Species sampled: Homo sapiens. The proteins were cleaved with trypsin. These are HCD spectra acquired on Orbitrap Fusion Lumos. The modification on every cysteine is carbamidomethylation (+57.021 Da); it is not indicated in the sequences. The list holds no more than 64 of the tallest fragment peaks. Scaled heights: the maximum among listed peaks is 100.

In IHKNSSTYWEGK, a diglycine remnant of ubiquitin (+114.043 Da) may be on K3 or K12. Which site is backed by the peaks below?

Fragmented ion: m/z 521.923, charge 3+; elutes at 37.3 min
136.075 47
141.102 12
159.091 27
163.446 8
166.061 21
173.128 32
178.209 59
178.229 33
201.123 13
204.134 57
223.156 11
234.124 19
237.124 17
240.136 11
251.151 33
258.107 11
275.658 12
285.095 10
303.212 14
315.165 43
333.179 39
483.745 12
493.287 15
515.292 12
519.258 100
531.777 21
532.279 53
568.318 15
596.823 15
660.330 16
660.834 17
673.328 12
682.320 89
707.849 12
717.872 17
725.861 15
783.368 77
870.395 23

The modification is placed on K3, which gives IHK(gg)NSSTYWEGK. Looking at y4+ at 519.258, y5+ at 682.320 and y6+ at 783.368, the match is with K3, not with K12.

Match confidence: almost certain
Identified fragments: 136.075 immonium Y, 159.091 immonium W, 204.134 y2+, 223.156 a2+, 251.151 b2+, 315.165 y3-H2O+, 333.179 y3+, 493.287 b3+, 519.258 y4+, 682.320 y5+, 783.368 y6+, 870.395 y7+